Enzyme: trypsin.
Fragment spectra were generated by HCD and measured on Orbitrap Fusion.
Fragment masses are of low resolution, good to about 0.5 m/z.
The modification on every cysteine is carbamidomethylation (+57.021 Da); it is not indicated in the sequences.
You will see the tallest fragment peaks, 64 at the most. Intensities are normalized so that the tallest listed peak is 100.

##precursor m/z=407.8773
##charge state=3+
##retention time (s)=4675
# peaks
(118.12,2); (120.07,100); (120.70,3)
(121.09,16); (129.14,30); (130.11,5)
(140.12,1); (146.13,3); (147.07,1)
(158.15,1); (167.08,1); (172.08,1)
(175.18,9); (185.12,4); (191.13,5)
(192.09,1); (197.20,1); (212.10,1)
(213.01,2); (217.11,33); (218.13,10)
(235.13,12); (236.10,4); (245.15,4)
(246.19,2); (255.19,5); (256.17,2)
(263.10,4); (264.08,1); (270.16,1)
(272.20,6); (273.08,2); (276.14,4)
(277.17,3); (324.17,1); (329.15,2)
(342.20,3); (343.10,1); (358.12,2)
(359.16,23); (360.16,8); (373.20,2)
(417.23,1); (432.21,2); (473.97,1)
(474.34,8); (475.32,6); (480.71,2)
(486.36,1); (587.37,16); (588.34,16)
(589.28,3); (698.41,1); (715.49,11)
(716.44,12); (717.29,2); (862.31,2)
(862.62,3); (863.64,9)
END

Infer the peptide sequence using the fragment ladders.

Precursor neutral mass is 1220.610 Da (m/z 407.8773, charge state 3+).

y ions: C-terminus first, starting mass water plus a proton (19.018):
y1 175.18: +156.16 = R
y2 272.20: +97.02 = P
y3 359.16: +86.96 = S
y4 474.34: +115.18 = D
y5 587.37: +113.03 = L/I
y6 715.49: +128.12 = K/Q
y7 862.62: +147.13 = F
Spacing between the final y ion and MH+: 359.00 = an unassigned stretch

In the b series, reading runs from the N-terminus and begins at a proton (1.007):
b2 263.10: +262.09 = a gap that could be D + F, or D + M(+15.99), or M + M, or V + Y
b? 863.64: +600.54 = an unassigned stretch
Mass difference, last b ion to MH+ minus H2O: 339.97 = an unassigned stretch

From b 263.10, y 862.62 and the neutral mass: 96.90 = P

These singly charged ions give only part of the sequence: <262.09>PF(K/Q)LDSPR. Mass does not tell L from I, so L stands for either.

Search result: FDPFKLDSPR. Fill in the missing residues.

262.09: FD, 262.095 by calculation
Whole peptide: calculated 1220.619 Da, measured 1220.610.

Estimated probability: 0.99
Assignments:
* 175.18 = y1
* 272.20 = y2
* 359.16 = y3
* 474.34 = y4
* 587.37 = y5
* 715.49 = y6
* 862.62 = y7
* 263.10 = b2
* 863.64 = b7
* 255.19 = y2-NH3
* 245.15 = b2-H2O
* 235.13 = a2
* 120.07 = imm. F